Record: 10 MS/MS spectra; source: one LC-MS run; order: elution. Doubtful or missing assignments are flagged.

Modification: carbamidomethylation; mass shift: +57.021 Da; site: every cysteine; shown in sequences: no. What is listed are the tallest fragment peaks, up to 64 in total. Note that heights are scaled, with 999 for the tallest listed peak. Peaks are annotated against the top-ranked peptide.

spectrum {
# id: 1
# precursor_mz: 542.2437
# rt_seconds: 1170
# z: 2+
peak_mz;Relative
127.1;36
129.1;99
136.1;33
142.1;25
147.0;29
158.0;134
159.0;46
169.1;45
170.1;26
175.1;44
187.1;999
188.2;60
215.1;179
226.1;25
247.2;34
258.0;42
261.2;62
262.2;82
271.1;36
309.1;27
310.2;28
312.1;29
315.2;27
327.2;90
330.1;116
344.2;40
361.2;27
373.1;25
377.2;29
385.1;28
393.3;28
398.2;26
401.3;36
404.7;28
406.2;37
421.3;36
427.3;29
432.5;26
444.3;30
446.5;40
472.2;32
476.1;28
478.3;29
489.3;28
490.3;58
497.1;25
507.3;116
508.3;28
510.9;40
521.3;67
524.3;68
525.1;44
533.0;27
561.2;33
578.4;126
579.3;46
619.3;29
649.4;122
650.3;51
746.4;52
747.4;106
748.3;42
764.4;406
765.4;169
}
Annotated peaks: none
Ranking: unassigned

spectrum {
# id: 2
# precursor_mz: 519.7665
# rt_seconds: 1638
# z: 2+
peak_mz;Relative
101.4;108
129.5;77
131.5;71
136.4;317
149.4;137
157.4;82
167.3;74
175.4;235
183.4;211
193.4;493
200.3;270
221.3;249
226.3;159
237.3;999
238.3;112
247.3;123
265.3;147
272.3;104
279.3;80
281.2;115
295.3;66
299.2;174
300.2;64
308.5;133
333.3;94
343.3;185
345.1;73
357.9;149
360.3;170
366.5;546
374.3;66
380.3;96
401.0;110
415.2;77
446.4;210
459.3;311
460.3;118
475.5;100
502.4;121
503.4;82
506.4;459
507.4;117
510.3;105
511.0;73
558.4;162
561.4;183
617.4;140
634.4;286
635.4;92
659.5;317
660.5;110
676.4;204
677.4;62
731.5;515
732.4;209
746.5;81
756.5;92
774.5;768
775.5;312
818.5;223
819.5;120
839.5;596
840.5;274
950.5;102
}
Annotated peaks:
| m/z | ion |
|---|---|
| 360.3 | y3 +GQR |
| 459.3 | y4 +V |
| 558.4 | y5 +V |
| 659.5 | y6 +T |
| 774.5 | y7 +D |
| 265.3 | b2 +TY |
| 380.3 | b3 +D |
| 756.5 | y7-18 |
| 247.3 | b2-18 |
| 237.3 | a2 |
| 511.0 | parent-18^2 |
| 460.3 | y4 iso1 |
| 660.5 | y6 iso1 |
| 775.5 | y7 iso1 |
Ranking:
  TYDTVVGQR 90%
Modifications: none
Molecular formula: C44H71N13O16
From protein: Uncharacterized protein (Tb09.160.0470, Q38FZ3)

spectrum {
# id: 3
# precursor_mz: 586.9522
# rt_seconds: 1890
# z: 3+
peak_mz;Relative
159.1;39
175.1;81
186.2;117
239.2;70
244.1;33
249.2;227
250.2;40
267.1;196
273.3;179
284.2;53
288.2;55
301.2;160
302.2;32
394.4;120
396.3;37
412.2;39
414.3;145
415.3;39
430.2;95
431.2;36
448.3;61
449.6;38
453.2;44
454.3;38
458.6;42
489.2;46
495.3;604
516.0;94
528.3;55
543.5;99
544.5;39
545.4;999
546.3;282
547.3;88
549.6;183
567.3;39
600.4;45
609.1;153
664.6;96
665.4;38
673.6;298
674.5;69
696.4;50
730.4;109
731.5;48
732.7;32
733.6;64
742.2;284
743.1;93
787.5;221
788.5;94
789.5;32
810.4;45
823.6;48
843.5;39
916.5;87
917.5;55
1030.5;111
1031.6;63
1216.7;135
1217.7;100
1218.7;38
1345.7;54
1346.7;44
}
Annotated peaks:
| m/z | ion |
|---|---|
| 175.1 | y1 +R |
| 288.2 | y2 +L |
| 448.3 | y3 +C |
| 545.4 | y4 +P |
| 273.3 | y4^2 |
| 730.4 | y6 +GK |
| 787.5 | y7 +G |
| 394.4 | y7^2 |
| 916.5 | y8 +E |
| 1030.5 | y9 +N |
| 516.0 | y9^2 |
| 1216.7 | y10 +W |
| 609.1 | y10^2 |
| 1345.7 | y11 +E |
| 742.2 | y12^2 +H |
| 495.3 | y12^3 |
| 823.6 | y13^2 +Y |
| 549.6 | y13^3 |
| 414.3 | b3 +IYH |
| 843.5 | b6 +EWN |
| 430.2 | y3-18 |
| 528.3 | y4-17 |
| 664.6 | y11-18^2 |
| 396.3 | b3-18 |
| 249.2 | a2 |
| 673.6 | y11^2 or y5 |
| 159.1 | Imm-W |
| 415.3 | b3 iso1 |
| 431.2 | y3-18 iso1 |
| 546.3 | y4 iso1 |
| 731.5 | y6 iso1 |
| 788.5 | y7 iso1 |
| 917.5 | y8 iso1 |
| 1031.6 | y9 iso1 |
| 1217.7 | y10 iso1 |
| 1346.7 | y11 iso1 |
Ranking:
  IYHEWNEGGKPCLR 99%
Modifications: only the fixed ones
Molecular formula: C78H115N23O22S
From protein: Acetyl-CoA carboxylase, putative (Tb08.10K10.720, Q57YR7)

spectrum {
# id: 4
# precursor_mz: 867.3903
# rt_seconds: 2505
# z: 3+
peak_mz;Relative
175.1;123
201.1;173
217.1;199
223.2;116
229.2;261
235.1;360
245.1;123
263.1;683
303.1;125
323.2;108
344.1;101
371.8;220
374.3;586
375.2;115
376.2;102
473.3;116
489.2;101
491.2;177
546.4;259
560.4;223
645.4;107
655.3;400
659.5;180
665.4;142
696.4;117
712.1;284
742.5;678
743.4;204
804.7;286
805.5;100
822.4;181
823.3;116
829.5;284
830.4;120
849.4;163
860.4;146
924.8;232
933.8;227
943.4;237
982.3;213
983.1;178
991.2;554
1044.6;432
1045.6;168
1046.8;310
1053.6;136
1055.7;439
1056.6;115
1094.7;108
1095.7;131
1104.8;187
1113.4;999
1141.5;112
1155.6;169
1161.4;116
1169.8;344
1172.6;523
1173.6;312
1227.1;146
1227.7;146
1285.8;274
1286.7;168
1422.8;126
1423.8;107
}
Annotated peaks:
| m/z | ion |
|---|---|
| 175.1 | y1 +R |
| 303.1 | y3 +GA |
| 374.3 | y4 +A |
| 489.2 | y5 +D |
| 546.4 | y6 +G |
| 645.4 | y7 +V |
| 742.5 | y8 +P |
| 371.8 | y8^2 |
| 829.5 | y9 +S |
| 943.4 | y10 +N |
| 1044.6 | y11 +T |
| 1172.6 | y12 +Q |
| 1285.8 | y13 +I |
| 1422.8 | y14 +H |
| 712.1 | y14^2 |
| 804.7 | y16^2 +GQ |
| 933.8 | y18^2 +EE |
| 991.2 | y19^2 +D |
| 1055.7 | y20^2 +E |
| 1113.4 | y21^2 +D |
| 1169.8 | y22^2 +L |
| 1227.1 | y23^2 +D |
| 263.1 | b2 +FD |
| 491.2 | b4 +LD |
| 229.2 | y2-17 |
| 1155.6 | y12-17 |
| 473.3 | b4-18 |
| 235.1 | a2 |
| 245.1 | b2-18 or y5^2 |
| 375.2 | y4 iso1 |
| 743.4 | y8 iso1 |
| 830.4 | y9 iso1 |
| 1045.6 | y11 iso1 |
| 1173.6 | y12 iso1 |
| 1286.7 | y13 iso1 |
| 1423.8 | y14 iso1 |
Ranking:
  FDLDEDEEGQHIQTNSPVGDAGAR 99%
Modifications: none
Molecular formula: C107H162N32O44
From protein: Uncharacterized protein (Tb10.70.3940, Q38BP8)

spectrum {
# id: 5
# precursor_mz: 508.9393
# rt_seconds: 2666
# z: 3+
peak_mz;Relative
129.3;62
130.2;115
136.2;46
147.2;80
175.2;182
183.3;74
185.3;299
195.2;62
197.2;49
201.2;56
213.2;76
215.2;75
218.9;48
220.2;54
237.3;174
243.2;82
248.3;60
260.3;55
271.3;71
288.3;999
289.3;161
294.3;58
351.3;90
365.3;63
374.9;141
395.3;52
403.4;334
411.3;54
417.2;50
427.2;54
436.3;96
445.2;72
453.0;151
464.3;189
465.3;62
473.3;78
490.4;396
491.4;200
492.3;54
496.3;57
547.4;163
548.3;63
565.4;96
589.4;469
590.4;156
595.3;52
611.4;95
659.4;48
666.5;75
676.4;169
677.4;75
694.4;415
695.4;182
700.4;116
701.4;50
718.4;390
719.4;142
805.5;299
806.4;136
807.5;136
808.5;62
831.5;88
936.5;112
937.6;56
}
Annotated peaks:
| m/z | ion |
|---|---|
| 175.2 | y1 +R |
| 288.3 | y2 +I |
| 403.4 | y3 +D |
| 490.4 | y4 +S |
| 589.4 | y5 +V |
| 718.4 | y6 +E |
| 831.5 | y7 +L |
| 237.3 | b2 +VH |
| 294.3 | b3 +G |
| 351.3 | b4 +G |
| 464.3 | b5 +I |
| 565.4 | b6 +T |
| 694.4 | b7 +E |
| 807.5 | b8 +L |
| 936.5 | b9 +E |
| 271.3 | y2-17 |
| 700.4 | y6-18 |
| 547.4 | b6-18 |
| 395.3 | b8-18^2 |
| 465.3 | b5 iso1 |
| 548.3 | b6-18 iso1 |
| 590.4 | y5 iso1 |
| 695.4 | b7 iso1 |
| 719.4 | y6 iso1 |
| 808.5 | b8 iso1 |
| 937.6 | b9 iso1 |
Ranking:
  VHGGITELEVSDIR 99%
Modifications: none
Molecular formula: C65H109N19O23
From protein: Uncharacterized protein (Tb03.25B21.124, Q57XJ6)

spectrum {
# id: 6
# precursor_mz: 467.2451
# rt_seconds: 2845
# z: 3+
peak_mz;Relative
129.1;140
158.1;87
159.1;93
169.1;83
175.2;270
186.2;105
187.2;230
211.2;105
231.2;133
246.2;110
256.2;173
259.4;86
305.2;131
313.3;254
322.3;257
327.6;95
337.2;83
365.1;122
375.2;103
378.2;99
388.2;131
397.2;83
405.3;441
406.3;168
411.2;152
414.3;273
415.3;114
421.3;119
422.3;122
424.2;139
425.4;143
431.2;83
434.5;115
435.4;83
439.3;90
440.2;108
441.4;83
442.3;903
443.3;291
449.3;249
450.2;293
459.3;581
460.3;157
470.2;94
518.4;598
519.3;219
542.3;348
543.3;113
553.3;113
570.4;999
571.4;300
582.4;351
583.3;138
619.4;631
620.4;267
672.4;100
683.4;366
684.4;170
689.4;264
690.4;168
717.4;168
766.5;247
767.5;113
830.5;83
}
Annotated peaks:
| m/z | ion |
|---|---|
| 175.2 | y1 +R |
| 322.3 | y2 +F |
| 582.4 | y4 +LM[+15.9949] |
| 683.4 | y5 +T |
| 830.5 | y6 +F |
| 256.2 | b2 +RV |
| 313.3 | b3 +G |
| 442.3 | b4 +E |
| 570.4 | b5 +Q |
| 717.4 | b6 +F |
| 158.1 | y1-17 |
| 305.2 | y2-17 |
| 414.3 | a4 |
| 443.3 | b4 iso1 |
| 571.4 | b5 iso1 |
| 583.3 | y4 iso1 |
| 684.4 | y5 iso1 |
Ranking:
  RVGEQFTLM[+15.9949]FR 98%
Modifications: oxidation on M9
Molecular formula: C62H98N18O17S
From protein: Tubulin beta chain (TB927.1.2330, Q4GYY6)

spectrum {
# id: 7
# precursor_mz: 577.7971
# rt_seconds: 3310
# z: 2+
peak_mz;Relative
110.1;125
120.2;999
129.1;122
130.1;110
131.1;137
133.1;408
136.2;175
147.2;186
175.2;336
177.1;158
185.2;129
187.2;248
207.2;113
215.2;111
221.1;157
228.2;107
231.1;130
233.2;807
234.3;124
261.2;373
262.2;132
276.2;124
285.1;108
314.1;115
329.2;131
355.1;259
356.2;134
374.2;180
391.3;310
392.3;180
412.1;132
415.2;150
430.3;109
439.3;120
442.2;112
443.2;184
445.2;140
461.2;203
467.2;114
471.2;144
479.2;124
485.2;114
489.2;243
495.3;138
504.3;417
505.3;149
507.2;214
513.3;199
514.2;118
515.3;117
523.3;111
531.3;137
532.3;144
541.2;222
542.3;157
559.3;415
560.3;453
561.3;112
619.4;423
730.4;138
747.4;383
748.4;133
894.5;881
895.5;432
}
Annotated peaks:
| m/z | ion |
|---|---|
| 175.2 | y1 +R |
| 391.3 | y3 +SE |
| 504.3 | y4 +L |
| 619.4 | y5 +D |
| 747.4 | y6 +Q |
| 894.5 | y7 +F |
| 261.2 | b2 +FL |
| 730.4 | y6-17 |
| 233.2 | a2 |
| 374.2 | y3-17 or y6^2 |
| 505.3 | y4 iso1 |
| 748.4 | y6 iso1 |
| 895.5 | y7 iso1 |
Ranking:
  FLFQDLSER 95%
Modifications: none
Molecular formula: C53H79N13O16
From protein: Mitochondrial carrier protein, putative (Tb10.61.0610, Q387U3)

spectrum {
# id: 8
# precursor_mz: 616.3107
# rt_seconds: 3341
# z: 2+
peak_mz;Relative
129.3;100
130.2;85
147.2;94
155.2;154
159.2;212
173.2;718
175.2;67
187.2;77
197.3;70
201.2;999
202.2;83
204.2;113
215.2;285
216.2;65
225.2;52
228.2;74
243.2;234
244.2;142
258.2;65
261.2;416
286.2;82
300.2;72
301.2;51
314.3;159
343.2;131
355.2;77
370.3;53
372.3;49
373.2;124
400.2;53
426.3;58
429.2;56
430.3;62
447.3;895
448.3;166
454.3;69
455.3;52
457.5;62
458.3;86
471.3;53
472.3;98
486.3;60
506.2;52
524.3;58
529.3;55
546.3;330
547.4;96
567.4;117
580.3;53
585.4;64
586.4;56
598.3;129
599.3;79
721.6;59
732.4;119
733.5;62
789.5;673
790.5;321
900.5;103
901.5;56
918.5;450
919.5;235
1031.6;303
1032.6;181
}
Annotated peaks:
| m/z | ion |
|---|---|
| 147.2 | y1 +K |
| 204.2 | y2 +G |
| 261.2 | y3 +G |
| 447.3 | y4 +W |
| 546.3 | y5 +V |
| 732.4 | y6 +W |
| 789.5 | y7 +G |
| 918.5 | y8 +E |
| 1031.6 | y9 +L |
| 201.2 | b2 +AE |
| 314.3 | b3 +L |
| 187.2 | y2-17 |
| 243.2 | y3-18 |
| 429.2 | y4-18 |
| 430.3 | y4-17 |
| 529.3 | y5-17 |
| 900.5 | y8-18 |
| 426.3 | b4-17 |
| 173.2 | a2 |
| 286.2 | a3 |
| 472.3 | a5 |
| 159.2 | Imm-W |
| 448.3 | y4 iso1 |
| 547.4 | y5 iso1 |
| 733.5 | y6 iso1 |
| 790.5 | y7 iso1 |
| 919.5 | y8 iso1 |
| 1032.6 | y9 iso1 |
Ranking:
  AELEGWVWGGK 99%
Modifications: none
Molecular formula: C58H82N14O16
From protein: Proline dehydrogenase (Tb07.8P12.290, Q57U33)

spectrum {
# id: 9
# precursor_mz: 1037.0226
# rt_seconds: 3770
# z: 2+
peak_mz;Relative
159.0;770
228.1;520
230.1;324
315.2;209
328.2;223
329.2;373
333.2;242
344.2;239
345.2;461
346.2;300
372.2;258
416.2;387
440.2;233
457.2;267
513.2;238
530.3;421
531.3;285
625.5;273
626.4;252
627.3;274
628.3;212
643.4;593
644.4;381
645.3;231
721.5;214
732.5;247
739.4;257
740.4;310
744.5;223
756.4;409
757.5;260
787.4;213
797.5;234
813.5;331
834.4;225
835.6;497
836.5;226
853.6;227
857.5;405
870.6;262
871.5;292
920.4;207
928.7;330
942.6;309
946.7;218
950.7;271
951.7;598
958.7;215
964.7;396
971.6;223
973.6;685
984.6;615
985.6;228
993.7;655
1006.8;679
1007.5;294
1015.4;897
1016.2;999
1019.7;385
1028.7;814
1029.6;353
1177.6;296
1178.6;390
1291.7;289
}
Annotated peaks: none
Ranking: no reliable match

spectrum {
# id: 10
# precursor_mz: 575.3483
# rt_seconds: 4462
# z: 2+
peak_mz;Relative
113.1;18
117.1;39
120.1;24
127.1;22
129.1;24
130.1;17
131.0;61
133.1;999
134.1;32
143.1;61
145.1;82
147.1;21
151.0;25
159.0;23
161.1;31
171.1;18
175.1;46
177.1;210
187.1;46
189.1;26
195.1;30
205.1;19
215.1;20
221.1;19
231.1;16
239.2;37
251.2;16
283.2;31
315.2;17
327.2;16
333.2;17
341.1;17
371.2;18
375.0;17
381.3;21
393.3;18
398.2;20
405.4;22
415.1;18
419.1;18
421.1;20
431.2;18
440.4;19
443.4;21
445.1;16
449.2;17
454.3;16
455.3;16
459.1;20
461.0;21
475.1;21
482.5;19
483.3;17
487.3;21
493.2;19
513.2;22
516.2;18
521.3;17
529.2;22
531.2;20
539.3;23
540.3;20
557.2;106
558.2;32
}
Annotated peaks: none
Ranking: unknown

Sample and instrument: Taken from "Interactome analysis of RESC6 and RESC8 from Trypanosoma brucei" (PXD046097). The analysed material came from Trypanosoma brucei. Experimental condition: strain: procyclic form 29-13; material: mitochondrial extract; extract: streptavidin pulldown of biotinylated proteins; genotype: RESC6-TurboID, RESC14 RNAi. Proteins were digested with trypsin. Instrument: Orbitrap Fusion Lumos, HCD. MS2 resolution: low (0.5 m/z tolerance).